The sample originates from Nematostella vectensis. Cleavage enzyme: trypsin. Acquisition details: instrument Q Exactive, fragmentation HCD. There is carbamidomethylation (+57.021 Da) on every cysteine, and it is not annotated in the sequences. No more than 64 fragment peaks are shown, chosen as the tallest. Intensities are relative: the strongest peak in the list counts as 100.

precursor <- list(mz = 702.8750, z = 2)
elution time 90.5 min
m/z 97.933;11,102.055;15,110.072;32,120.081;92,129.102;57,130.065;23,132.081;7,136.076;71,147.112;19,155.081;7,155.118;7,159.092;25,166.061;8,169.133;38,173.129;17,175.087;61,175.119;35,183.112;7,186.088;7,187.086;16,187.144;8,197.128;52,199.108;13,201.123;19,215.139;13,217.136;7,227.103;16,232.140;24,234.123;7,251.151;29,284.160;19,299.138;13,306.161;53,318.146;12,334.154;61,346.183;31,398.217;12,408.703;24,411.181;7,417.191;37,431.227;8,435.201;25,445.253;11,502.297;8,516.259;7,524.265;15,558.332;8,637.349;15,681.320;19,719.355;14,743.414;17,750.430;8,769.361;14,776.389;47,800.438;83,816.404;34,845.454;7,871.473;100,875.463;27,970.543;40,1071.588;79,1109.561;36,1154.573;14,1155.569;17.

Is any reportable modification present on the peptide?
None to report.

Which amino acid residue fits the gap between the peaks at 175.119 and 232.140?
Gap: 57.021 | Match: glycine (G) | Residue mass: 57.021

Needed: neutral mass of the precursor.
Take the m/z, subtract 1.00728, multiply what remains by 2, and you get 1403.735 Da.

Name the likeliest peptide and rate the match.
1. VPVSFVGTITGDGR (confidence 0.99)

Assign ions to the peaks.
120.08 → imm(F)
169.13 → a2
175.12 → y1
197.13 → b2
232.14 → y2
284.16 → int(PVS)
431.23 → int(PVSF)
776.39 → y8
875.46 → y9
1109.56 → y11